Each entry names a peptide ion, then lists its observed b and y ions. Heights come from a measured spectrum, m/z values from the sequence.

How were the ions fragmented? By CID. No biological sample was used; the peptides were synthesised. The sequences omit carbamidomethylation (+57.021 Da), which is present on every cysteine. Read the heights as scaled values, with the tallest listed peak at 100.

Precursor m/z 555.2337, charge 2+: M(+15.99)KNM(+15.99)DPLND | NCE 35
peak 248.088 / 20 [y2+]
peak 276.138 / 15 [b2+]
peak 326.625 / 3 [b5++]
peak 361.172 / 2 [y3+]
peak 375.151 / 7 [b6++]
peak 390.181 / 4 [b3+]
peak 431.694 / 14 [b7++]
peak 458.225 / 57 [y4+]
peak 481.716 / 100 [y8++]
peak 488.715 / 65 [b8++]
peak 537.216 / 53 [b4+]
peak 573.251 / 7 [y5+]
peak 652.243 / 63 [b5+]
peak 720.287 / 4 [y6+]
peak 749.296 / 3 [b6+]
peak 834.330 / 15 [y7+]
peak 862.380 / 50 [b7+]
peak 962.425 / 3 [y8+]

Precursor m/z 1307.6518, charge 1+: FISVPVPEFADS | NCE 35
peak 439.182 / 2 [y4+]
peak 643.381 / 2 [b6+]
peak 665.278 / 96 [y6+]
peak 861.399 / 100 [y8+]
peak 960.467 / 10 [y9+]
peak 1016.545 / 1 [b9+]
peak 1047.499 / 8 [y10+]
peak 1087.582 / 1 [b10+]
peak 1202.609 / 9 [b11+]

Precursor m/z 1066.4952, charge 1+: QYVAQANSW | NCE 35
peak 391.198 / 8 [b3+]
peak 406.172 / 2 [y3+]
peak 462.235 / 18 [b4+]
peak 477.209 / 10 [y4+]
peak 590.293 / 38 [b5+]
peak 605.268 / 52 [y5+]
peak 661.330 / 45 [b6+]
peak 676.305 / 83 [y6+]
peak 775.373 / 100 [y7+]
peak 862.405 / 80 [b8+]
peak 938.437 / 8 [y8+]

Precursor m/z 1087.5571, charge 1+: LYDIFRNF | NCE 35
peak 392.182 / 6 [b3+]
peak 436.230 / 2 [y3+]
peak 505.266 / 2 [b4+]
peak 583.299 / 4 [y4+]
peak 652.334 / 2 [b5+]
peak 696.383 / 100 [y5+]
peak 808.435 / 23 [b6+]
peak 811.410 / 10 [y6+]
peak 922.478 / 19 [b7+]

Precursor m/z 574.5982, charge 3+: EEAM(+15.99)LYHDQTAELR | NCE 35
peak 288.203 / 10 [y2+]
peak 417.246 / 13 [y3+]
peak 485.241 / 40 [y8++]
peak 488.283 / 60 [y4+]
peak 503.203 / 10 [b8++]
peak 567.232 / 87 [b9++]
peak 589.330 / 17 [y5+]
peak 590.249 / 3 [b5+]
peak 623.315 / 100 [y10++]
peak 696.832 / 20 [y11++]
peak 717.389 / 3 [y6+]
peak 732.351 / 20 [y12++]

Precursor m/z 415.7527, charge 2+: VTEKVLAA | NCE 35
peak 161.092 / 13 [y2+]
peak 201.123 / 39 [b2+]
peak 274.176 / 3 [y3+]
peak 330.166 / 2 [b3+]
peak 335.710 / 1 [b6++]
peak 366.219 / 6 [y7++]
peak 371.229 / 32 [b7++]
peak 373.245 / 2 [y4+]
peak 458.261 / 2 [b4+]
peak 501.340 / 10 [y5+]
peak 557.329 / 6 [b5+]
peak 630.382 / 100 [y6+]
peak 670.413 / 33 [b6+]
peak 731.430 / 22 [y7+]
peak 741.451 / 41 [b7+]

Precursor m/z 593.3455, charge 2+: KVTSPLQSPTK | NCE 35
peak 228.171 / 7 [b2+]
peak 248.160 / 1 [y2+]
peak 329.218 / 3 [b3+]
peak 345.213 / 6 [y3+]
peak 385.724 / 3 [y7++]
peak 416.250 / 6 [b4+]
peak 432.245 / 12 [y4+]
peak 520.293 / 3 [b10++]
peak 529.298 / 1 [y10++]
peak 560.304 / 4 [y5+]
peak 626.387 / 2 [b6+]
peak 673.388 / 2 [y6+]
peak 754.446 / 7 [b7+]
peak 770.441 / 45 [y7+]
peak 841.478 / 6 [b8+]
peak 857.473 / 28 [y8+]
peak 958.520 / 100 [y9+]
peak 1039.578 / 7 [b10+]
peak 1057.589 / 45 [y10+]

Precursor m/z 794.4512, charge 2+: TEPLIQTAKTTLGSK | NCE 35
peak 291.166 / 3 [y3+]
peak 404.250 / 1 [y4+]
peak 441.234 / 4 [b4+]
peak 505.298 / 3 [y5+]
peak 517.796 / 3 [y10++]
peak 554.318 / 5 [b5+]
peak 574.338 / 10 [y11++]
peak 606.346 / 9 [y6+]
peak 679.406 / 100 [y13++]
peak 682.377 / 3 [b6+]
peak 721.398 / 1 [b14++]
peak 734.441 / 9 [y7+]
peak 743.927 / 3 [y14++]
peak 783.425 / 3 [b7+]
peak 805.478 / 6 [y8+]
peak 854.462 / 3 [b8+]
peak 906.525 / 15 [y9+]
peak 1034.584 / 23 [y10+]
peak 1083.604 / 1 [b10+]
peak 1147.668 / 9 [y11+]
peak 1260.752 / 1 [y12+]
peak 1297.736 / 1 [b12+]
peak 1357.805 / 6 [y13+]
peak 1441.790 / 3 [b14+]